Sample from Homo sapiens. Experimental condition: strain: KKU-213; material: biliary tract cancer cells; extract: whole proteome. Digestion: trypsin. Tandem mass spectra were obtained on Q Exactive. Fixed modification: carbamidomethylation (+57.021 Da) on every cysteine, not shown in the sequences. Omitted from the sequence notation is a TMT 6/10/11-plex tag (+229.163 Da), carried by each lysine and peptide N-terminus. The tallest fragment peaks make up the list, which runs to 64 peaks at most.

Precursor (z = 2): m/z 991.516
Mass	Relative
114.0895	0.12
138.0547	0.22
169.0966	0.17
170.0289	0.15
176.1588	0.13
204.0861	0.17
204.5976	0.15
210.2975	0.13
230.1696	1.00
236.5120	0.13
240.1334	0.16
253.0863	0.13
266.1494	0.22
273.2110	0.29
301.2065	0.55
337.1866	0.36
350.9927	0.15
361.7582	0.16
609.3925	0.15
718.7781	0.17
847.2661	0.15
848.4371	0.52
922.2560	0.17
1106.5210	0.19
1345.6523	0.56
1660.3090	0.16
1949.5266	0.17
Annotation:
  230.1696 tag ion
  240.1334 internal PAA
  266.1494 internal PPA
  273.2110 a1
  301.2065 b1
  337.1866 internal PPAA
  848.4371 y9
  1106.5210 y11
  1345.6523 y14
Proposed peptide: APPAAPAAEEPGNPGGPPR (confidence 60%)
Measured neutral mass: 1981.017 Da